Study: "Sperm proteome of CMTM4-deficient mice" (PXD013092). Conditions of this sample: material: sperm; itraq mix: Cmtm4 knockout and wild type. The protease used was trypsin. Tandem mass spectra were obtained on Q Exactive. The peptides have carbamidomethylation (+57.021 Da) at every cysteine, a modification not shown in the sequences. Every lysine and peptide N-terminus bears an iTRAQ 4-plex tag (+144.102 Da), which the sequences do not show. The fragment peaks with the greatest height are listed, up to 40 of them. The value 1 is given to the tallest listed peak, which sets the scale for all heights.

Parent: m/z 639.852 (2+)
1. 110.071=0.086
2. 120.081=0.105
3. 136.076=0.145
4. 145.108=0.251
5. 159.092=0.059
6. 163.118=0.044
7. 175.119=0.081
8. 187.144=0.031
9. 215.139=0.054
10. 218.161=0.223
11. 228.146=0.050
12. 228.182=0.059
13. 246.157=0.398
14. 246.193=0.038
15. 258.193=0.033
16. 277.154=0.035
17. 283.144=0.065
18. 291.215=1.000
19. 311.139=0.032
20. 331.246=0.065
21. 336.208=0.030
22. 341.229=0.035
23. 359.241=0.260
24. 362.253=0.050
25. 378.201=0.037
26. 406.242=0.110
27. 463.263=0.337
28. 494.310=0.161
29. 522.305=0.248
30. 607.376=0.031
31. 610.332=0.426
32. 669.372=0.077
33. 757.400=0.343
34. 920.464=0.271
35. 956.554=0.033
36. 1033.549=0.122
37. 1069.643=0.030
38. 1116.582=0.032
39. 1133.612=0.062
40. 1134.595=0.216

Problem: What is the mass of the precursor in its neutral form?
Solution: The calculation (m/z − 1.00728) × 2 returns 1277.689 Da.

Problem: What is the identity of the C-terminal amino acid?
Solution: It is lysine (K).

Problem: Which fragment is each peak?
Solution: {"291.22": "y1 +K", "406.24": "y2 +D", "463.26": "y3 +G", "610.33": "y4 +F", "757.40": "y5 +F", "920.46": "y6 +Y", "1033.55": "y7 +I", "246.16": "b1 +T", "359.24": "b2 +I", "522.31": "b3 +Y", "669.37": "b4 +F", "341.23": "b2-H2O", "218.16": "a1", "331.25": "a2", "494.31": "a3", "277.15": "internal IY", "283.14": "internal YF-CO", "311.14": "internal YF", "120.08": "imm. F", "136.08": "imm. Y", "145.11": "cleaved tag"}

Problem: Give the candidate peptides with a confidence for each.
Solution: TIYFFGDK (99%)

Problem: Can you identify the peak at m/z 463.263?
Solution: m/z 463.263, ion y3, the last 3 residues (GDK), charge 1+.

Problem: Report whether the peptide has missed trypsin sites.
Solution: No.